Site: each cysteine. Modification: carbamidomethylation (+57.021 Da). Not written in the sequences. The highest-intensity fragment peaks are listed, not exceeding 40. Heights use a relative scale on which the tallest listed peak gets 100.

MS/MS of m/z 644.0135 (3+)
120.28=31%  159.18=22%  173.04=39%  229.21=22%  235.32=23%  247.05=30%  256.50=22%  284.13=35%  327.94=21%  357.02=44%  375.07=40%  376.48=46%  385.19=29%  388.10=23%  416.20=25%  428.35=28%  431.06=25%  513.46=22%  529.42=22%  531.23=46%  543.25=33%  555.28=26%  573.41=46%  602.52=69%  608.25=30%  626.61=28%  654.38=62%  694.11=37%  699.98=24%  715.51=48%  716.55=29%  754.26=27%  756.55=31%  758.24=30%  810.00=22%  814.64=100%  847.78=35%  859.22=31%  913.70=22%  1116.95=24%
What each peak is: 388.10 y_4 | 602.52 y_6 +TL | 715.51 y_7 +L | 859.22 y_15^2 | 654.38 b_6 | 327.94 b_6^2 | 376.48 b_7^2 +P | 543.25 b_9^2 +WM[Oxidation] | 608.25 b_10^2 +M | 229.21 y_2-17 | 159.18 immonium W
ID: GRVPMLPWM[Oxidation]MLTLAAAR (55%); or GRVPMLPWMM[Oxidation]LTLAAAR (40%)
Too few site-determining ions to place the modification firmly.
From protein: CoA ester lyase (BK022_19255, A0A1S1P2F1)
Location: 170-186

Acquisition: Taxonomy: Methylorubrum extorquens PA1. Sample conditions: strain: PA1; material: bacterial cells. The proteins were cleaved with trypsin. Measured on Orbitrap Fusion (HCD). MS2 resolution: low (0.5 m/z tolerance).